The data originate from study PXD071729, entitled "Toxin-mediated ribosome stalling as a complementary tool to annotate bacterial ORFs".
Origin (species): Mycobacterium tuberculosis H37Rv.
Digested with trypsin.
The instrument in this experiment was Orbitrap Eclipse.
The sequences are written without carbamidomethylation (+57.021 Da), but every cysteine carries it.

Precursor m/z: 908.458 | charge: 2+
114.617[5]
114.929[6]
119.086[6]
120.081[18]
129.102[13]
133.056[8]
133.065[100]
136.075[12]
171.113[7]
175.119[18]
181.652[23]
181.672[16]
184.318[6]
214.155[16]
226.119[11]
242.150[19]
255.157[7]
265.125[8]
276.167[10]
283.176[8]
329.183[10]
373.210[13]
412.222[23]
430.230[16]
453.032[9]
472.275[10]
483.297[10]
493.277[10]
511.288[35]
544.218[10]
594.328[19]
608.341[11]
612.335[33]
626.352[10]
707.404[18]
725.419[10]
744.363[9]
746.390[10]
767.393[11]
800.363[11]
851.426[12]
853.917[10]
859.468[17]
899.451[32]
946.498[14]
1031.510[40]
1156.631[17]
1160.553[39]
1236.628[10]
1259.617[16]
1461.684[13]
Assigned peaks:
ion	m/z
y1	175.119
y7	746.390
y8	859.468
y8^2+	430.230
y10	1031.510
y11	1160.553
y12	1259.617
y14	1461.684
b2	242.150
b7-H2O	767.393
a2	214.155
precursor-H2O^2+	899.451
Potential peptides:
1. QLLDSVEGDLTGDVAQR [almost certain]
Modifications: none
Calculated mass: 1814.9010 Da
Bond coverage: 8 of 16
Organism: Mycobacterium tuberculosis
Stretches of unproven order: Q1-L2, D4-S5, G8-D9, T11-Q16